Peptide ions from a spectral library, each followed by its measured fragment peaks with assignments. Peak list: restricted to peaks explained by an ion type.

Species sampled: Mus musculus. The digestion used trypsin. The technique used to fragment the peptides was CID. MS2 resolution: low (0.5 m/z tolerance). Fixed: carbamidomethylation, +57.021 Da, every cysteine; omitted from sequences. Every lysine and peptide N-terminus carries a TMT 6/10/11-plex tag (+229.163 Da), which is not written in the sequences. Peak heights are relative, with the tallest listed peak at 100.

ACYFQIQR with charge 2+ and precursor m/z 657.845
[461.20,35] (b2+)
[648.78,56] (precursor-H2O++)
[771.14,26] (b4+)
[854.06,31] (y6+)
[899.24,100] (b5+)
[1012.34,53] (b6+)
[1014.31,56] (y7+)
[1140.35,35] (b7+)
Match probability: 0.99

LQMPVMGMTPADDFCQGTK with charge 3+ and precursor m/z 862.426
[376.07,22] (y1+)
[534.15,25] (y3+)
[602.12,11] (b3+)
[609.60,33] (b9++)
[662.16,11] (y4+)
[675.34,20] (y10-H2O++)
[684.54,100] (y10++ or b11-H2O++)
[734.45,11] (y11++)
[798.20,16] (b5+)
[822.19,16] (y5+)
[823.22,9] (y5+ isotope)
[828.96,10] (y13++)
[882.23,9] (b14++)
[929.29,19] (b6+)
[930.30,8] (b6+ isotope)
[1096.38,9] (b18-H2O++)
[1105.77,22] (b18++)
[1117.26,12] (b8+)
[1218.38,46] (b9+)
[1219.38,40] (b9+ isotope)
[1349.44,14] (y10-H2O+)
[1367.38,24] (y10+)
[1368.33,17] (y10+ isotope)
Match probability: 0.99